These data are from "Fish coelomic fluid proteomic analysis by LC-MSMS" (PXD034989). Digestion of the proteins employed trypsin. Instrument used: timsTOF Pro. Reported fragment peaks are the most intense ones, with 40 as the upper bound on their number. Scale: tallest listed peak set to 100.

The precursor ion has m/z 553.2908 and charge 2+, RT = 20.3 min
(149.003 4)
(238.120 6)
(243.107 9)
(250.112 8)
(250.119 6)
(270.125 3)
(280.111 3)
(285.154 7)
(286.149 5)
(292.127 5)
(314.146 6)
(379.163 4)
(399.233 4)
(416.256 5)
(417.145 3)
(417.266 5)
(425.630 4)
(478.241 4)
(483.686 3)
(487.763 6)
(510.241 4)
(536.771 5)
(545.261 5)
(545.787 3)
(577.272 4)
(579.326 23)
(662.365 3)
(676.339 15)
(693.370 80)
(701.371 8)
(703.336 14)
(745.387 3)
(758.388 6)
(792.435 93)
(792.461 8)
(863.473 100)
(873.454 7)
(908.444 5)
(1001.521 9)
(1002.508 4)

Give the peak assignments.
243.107 is b2; 285.154 is internal-AVN; 286.149 is a3; 314.146 is b3; 399.233 is y3-17; 416.256 is y3; 487.763 is y8-17^2+; 579.326 is y4; 676.339 is y5-17; 693.370 is y5; 792.435 is y6; 863.473 is y7

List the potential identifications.
1. NQAVNYIQR	firm

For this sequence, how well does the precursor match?
m/z (calc) = 553.2911; error = -0.5 ppm.

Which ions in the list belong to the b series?
b2 and b3.

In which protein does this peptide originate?
Complement C3 isoform X1 (LOC106564830, A0A1S3L7F1, Salmo salar), residues 1033 to 1041.

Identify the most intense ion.
The signal at m/z 863.473 is annotated y7: the last 7 residues (AVNYIQR), charge 1+.